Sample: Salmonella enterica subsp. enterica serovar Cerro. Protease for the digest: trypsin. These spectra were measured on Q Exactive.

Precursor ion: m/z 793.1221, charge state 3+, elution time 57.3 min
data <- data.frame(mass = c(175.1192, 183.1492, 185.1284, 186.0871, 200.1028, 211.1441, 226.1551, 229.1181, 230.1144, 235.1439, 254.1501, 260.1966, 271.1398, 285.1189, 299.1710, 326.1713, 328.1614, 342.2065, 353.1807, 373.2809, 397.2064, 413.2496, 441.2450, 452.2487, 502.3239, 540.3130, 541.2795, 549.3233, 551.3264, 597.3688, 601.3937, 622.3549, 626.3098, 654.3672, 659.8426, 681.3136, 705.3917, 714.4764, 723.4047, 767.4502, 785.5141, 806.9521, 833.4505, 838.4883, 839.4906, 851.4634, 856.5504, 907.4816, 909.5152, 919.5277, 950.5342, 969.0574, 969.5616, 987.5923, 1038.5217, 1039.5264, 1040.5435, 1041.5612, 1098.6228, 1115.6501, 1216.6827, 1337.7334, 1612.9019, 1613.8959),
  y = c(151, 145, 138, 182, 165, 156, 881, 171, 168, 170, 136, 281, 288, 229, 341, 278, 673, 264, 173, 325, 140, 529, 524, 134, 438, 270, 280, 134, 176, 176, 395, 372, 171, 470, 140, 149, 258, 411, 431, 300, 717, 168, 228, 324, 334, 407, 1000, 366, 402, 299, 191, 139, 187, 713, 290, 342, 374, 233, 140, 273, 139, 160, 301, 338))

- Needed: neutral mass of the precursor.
  Neutral mass = 3 × (m/z − 1.00728) = 2376.344 Da.

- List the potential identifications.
  1. AAQGIVPKPLDATQMAALVELLK (confidence 0.99)

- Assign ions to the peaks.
  260.1966 = y_2; 373.2809 = y_3; 502.3239 = y_4; 601.3937 = y_5; 714.4764 = y_6; 785.5141 = y_7; 856.5504 = y_8; 987.5923 = y_9; 1115.6501 = y_10; 1612.9019 = y_15; 806.9521 = y_15++; 919.5277 = y_17++; 969.0574 = y_18++; 271.1398 = b_3; 328.1614 = b_4; 441.2450 = b_5; 540.3130 = b_6; 1098.6228 = y_10-NH3; 549.3233 = y_10-H2O++; 413.2496 = a_5; 183.1492 = int(PL-CO); 185.1284 = int(AL); 186.0871 = int(QG); 200.1028 = int(AQ); 211.1441 = int(PL); 226.1551 = int(PK); 229.1181 = int(LD); 230.1144 = int(TQ); 299.1710 = int(QGI); 326.1713 = int(PLD); 397.2064 = int(PLDA); 622.3549 = int(PKPLDA); 626.3098 = int(PLDATQ); 969.5616 = y_18++ isotope; 1613.8959 = y_15 isotope

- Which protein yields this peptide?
  Aconitate hydratase B (acnB, Q8ZRS8, Salmonella typhimurium), residues 13 to 35; it is shared, with other genes numbering 2.

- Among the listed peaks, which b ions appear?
  b3, b4, b5 and b6.